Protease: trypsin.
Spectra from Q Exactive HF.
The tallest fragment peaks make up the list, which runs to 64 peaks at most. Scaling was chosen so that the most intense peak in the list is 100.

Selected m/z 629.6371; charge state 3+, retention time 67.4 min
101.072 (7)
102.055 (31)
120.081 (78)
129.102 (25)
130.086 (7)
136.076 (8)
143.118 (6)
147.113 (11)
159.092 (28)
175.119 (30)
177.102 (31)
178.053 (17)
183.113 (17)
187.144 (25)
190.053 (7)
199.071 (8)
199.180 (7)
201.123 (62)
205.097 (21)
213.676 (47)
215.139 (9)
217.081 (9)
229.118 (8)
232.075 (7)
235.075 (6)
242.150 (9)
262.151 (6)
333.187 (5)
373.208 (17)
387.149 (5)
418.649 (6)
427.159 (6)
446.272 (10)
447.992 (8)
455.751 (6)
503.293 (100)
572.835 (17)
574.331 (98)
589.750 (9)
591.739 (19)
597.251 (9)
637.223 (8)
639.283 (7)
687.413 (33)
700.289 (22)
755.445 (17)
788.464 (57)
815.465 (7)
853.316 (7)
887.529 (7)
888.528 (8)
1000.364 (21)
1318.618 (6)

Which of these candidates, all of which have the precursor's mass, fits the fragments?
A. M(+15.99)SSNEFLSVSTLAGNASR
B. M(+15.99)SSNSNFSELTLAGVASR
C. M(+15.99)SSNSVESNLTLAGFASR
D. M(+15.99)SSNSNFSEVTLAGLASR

M(+15.99)SSNSNFSEVTLAGLASR, candidate D. Matched ions (b and y): 4 for A, 7 for B, 4 for C and 12 for D.

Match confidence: 0.99
Peak annotations: {"175.119": "y1+ +R", "262.151": "y2+ +S", "333.187": "y3+ +A", "446.272": "y4+ +L", "503.293": "y5+ +G", "574.331": "y6+ +A", "687.413": "y7+ +L", "788.464": "y8+ +T", "887.529": "y9+ +V", "235.075": "b2+ +M(+15.99)S", "637.223": "b6+", "1000.364": "b9+ +FSE", "853.316": "b8-H2O+", "183.113": "internal VT-H2O", "187.144": "internal TL-CO", "199.071": "internal SE-H2O", "201.123": "internal VT", "215.139": "internal TL", "217.081": "internal SE", "229.118": "internal EV", "242.150": "internal LAG", "102.055": "imm. E", "120.081": "imm. F", "888.528": "y9+ isotope"}